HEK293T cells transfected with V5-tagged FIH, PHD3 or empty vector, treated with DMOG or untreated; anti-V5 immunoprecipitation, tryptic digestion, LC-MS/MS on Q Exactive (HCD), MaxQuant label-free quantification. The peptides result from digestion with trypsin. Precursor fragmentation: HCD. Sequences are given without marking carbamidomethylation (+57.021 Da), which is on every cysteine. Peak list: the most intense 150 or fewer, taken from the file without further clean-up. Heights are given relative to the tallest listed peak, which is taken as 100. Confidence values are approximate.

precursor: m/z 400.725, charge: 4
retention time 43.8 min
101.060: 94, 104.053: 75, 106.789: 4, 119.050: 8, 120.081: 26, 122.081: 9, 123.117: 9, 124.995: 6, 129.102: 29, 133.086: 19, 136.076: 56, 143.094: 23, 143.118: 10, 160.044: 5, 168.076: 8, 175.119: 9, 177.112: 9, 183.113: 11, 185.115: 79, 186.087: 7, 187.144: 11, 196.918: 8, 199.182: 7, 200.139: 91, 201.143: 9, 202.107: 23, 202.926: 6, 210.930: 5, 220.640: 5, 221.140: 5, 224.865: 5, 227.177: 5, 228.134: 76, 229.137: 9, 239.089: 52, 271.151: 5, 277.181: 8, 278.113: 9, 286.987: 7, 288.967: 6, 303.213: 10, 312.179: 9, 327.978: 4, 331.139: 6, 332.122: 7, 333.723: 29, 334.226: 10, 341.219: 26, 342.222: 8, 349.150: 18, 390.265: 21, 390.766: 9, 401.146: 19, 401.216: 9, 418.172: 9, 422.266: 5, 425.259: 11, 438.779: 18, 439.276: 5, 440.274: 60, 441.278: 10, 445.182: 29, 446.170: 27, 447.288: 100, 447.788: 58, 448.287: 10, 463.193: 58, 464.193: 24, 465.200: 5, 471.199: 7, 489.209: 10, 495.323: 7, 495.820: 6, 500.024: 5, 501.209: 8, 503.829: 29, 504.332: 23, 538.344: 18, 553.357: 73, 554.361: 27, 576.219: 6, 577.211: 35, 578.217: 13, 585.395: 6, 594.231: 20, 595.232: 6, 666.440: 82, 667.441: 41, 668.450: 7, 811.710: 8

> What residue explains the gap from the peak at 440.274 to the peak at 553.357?
For a gap of 113.083, the match is leucine or isoleucine (L/I), with residue mass 113.084.

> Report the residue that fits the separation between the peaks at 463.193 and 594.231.
With a residue mass of 131.040, methionine (M) matches the gap of 131.038.

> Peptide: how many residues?
It has 13 residues.

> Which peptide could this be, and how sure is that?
{"QGYNMLNLLIHRK": "99%"}

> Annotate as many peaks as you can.
303.213 y(2) | 440.274 y(3) | 220.640 y(3) 2+ | 553.357 y(4) | 277.181 y(4) 2+ | 666.440 y(5) | 333.723 y(5) 2+ | 390.265 y(6) 2+ | 447.288 y(7) 2+ | 503.829 y(8) 2+ | 186.087 b(2) | 349.150 b(3) | 463.193 b(4) | 594.231 b(5) | 129.102 y(1)-H2O | 168.076 b(2)-H2O | 331.139 b(3)-H2O | 332.122 b(3)-NH3 | 445.182 b(4)-H2O | 446.170 b(4)-NH3 | 576.219 b(5)-H2O | 577.211 b(5)-NH3 | 199.182 internal-LL-CO | 200.139 internal-LN-CO | 227.177 internal-LL | 228.134 internal-LN | 278.113 internal-YN | 341.219 internal-LNL | 104.053 immonium M | 136.076 immonium Y | 201.143 internal-LN-CO isotope | 229.137 internal-LN isotope | 334.226 y(5) 2+ isotope | 342.222 internal-LNL isotope | 390.766 y(6) 2+ isotope | 441.278 y(3) isotope | 447.788 y(7) 2+ isotope | 448.287 y(7) 2+ 2nd isotope | 464.193 b(4) isotope | 465.200 b(4) 2nd isotope | 504.332 y(8) 2+ isotope | 554.361 y(4) isotope | 578.217 b(5)-NH3 isotope | 595.232 b(5) isotope | 667.441 y(5) isotope

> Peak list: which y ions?
y2, y3, y4, y5, y6, y7 and y8.

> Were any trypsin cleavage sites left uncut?
1; cleavage was missed after R12.

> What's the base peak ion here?
The ion y(7) 2+ gives the peak at m/z 447.288; it corresponds to the last 7 residues (NLLIHRK), charge 2+.

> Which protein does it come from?
Pre-mRNA-processing-splicing factor 8 (PRPF8, Q6P2Q9), residues 499 to 511.